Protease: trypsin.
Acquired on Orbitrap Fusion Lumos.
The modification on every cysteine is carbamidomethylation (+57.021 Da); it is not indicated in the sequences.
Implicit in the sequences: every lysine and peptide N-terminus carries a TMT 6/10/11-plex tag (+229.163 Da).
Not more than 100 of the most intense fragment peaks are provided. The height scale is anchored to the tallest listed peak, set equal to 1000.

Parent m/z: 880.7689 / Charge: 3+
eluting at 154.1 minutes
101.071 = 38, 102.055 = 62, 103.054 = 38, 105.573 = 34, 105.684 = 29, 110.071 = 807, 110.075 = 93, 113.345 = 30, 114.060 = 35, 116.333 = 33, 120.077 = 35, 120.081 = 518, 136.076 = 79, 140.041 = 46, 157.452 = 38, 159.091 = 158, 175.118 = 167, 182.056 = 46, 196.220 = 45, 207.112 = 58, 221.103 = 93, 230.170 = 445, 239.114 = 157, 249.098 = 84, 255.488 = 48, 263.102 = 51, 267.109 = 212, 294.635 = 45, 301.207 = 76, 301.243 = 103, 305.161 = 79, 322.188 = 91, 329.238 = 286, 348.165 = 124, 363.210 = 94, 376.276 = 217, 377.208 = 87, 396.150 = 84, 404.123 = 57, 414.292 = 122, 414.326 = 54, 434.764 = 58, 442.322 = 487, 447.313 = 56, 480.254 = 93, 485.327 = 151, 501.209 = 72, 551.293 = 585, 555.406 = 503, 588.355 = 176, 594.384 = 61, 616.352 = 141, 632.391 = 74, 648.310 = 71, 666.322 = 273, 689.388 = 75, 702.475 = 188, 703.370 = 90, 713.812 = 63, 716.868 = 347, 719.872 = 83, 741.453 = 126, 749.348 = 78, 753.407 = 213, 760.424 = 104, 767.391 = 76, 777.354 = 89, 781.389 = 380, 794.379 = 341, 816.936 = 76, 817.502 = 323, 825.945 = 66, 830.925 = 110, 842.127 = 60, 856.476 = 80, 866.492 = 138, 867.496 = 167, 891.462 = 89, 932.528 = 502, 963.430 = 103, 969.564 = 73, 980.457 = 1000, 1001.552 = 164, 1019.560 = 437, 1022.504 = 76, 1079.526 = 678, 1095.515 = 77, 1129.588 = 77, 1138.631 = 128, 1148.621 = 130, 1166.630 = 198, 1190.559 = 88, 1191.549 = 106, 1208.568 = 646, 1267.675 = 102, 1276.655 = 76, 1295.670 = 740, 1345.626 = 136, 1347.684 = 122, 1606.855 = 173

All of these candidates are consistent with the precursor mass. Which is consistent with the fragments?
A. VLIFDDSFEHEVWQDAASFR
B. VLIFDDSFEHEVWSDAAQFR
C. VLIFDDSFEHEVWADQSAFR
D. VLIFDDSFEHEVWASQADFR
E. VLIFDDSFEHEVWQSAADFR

VLIFDDSFEHEVWQDAASFR (A). Matched b and y fragment ions: 22 for A, 19 for B, 20 for C, 19 for D and 20 for E.

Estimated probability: 99%
Ions assigned: 101.071 (Imm-Q) | 102.055 (Imm-E) | 110.071 (Imm-H) | 120.081 (Imm-F) | 159.091 (Imm-W) | 175.118 (y1) | 230.170 (cleaved tag) | 239.114 (int(EH-CO)) | 249.098 (int(EH-H2O)) | 263.102 (int(FD)) | 267.109 (int(EH)) | 301.243 (a1) | 305.161 (y2-NH3) | 322.188 (y2) | 329.238 (b1) | 396.150 (int(EHE)) | 414.326 (a2) | 442.322 (b2) | 480.254 (y4) | 501.209 (int(SFEH)) | 551.293 (y5) | 555.406 (b3) | 648.310 (y6-H2O) | 666.322 (y6) | 702.475 (b4) | 716.868 (b10^2+) | 777.354 (y7-NH3) | 781.389 (b11^2+) | 794.379 (y7) | 817.502 (b5) | 830.925 (b12^2+) | 932.528 (b6) | 963.430 (y8-NH3) | 980.457 (y8) | 1001.552 (b7-H2O) | 1019.560 (b7) | 1079.526 (y9) | 1138.631 (a8) | 1148.621 (b8-H2O) | 1166.630 (b8) | 1190.559 (y10-H2O) | 1191.549 (y10-NH3) | 1208.568 (y10) | 1267.675 (a9) | 1295.670 (b9) | 1345.626 (y11)